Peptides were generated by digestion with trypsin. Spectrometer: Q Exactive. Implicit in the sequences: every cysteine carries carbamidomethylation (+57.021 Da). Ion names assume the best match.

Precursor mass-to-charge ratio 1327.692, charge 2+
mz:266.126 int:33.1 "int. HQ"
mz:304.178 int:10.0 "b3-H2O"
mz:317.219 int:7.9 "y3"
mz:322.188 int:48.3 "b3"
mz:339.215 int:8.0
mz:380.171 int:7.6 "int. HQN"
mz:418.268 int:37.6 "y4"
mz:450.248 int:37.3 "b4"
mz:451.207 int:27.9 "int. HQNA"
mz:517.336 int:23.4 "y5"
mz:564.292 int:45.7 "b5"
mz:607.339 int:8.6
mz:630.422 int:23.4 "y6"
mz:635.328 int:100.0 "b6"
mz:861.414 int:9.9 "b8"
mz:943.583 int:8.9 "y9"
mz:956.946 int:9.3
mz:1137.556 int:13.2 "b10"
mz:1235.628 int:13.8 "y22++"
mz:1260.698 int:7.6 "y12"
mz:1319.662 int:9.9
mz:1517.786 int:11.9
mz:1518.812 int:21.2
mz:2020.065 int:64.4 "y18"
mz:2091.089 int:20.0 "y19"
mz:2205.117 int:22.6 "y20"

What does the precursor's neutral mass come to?
By the relation M = (m/z − 1.00728) × 2, M is 2653.369 Da.

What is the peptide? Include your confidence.
AIHQNAPEYIEQSTEAEILVTGIK - 99%